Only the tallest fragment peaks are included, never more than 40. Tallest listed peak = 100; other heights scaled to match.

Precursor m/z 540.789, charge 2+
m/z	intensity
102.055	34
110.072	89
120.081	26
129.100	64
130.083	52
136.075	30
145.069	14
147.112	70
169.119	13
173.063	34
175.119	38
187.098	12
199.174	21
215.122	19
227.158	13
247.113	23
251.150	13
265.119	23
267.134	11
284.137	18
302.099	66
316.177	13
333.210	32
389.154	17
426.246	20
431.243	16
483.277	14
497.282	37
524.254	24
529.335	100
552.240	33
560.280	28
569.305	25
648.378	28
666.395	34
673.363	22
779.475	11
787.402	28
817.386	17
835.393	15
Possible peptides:
#1 DGEIHPVSVK - 0.99
Modified residues: none; Cleavages seen: 7 of 9; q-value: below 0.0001; Neutral mass: 1079.563 Da; Residues whose order the peaks leave open: G2-E3, P6-V7
Marked peaks:
102.055	34	imm E
110.072	89	imm H
120.081	26	?
129.100	64	?
130.083	52	?
136.075	30	?
145.069	14	?
147.112	70	y_1
169.119	13	?
173.063	34	?
175.119	38	?
187.098	12	?
199.174	21	?
215.122	19	?
227.158	13	?
247.113	23	?
251.150	13	internal-IH
265.119	23	?
267.134	11	?
284.137	18	?
302.099	66	b_3
316.177	13	?
333.210	32	y_3
389.154	17	?
426.246	20	?
431.243	16	?
483.277	14	y_9^2
497.282	37	?
524.254	24	?
529.335	100	y_5
552.240	33	b_5
560.280	28	?
569.305	25	?
648.378	28	y_6-H2O
666.395	34	y_6
673.363	22	?
779.475	11	y_7
787.402	28	?
817.386	17	b_8-H2O
835.393	15	b_8

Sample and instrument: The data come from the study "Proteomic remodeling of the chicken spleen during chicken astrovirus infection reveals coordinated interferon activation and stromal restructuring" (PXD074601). The specimen is from Gallus gallus. Conditions of this sample: strain: specific-pathogen-free White Leghorn; material: spleen; time: 4 days post-infection. Peptides were produced with trypsin as the protease. Measured on Q Exactive.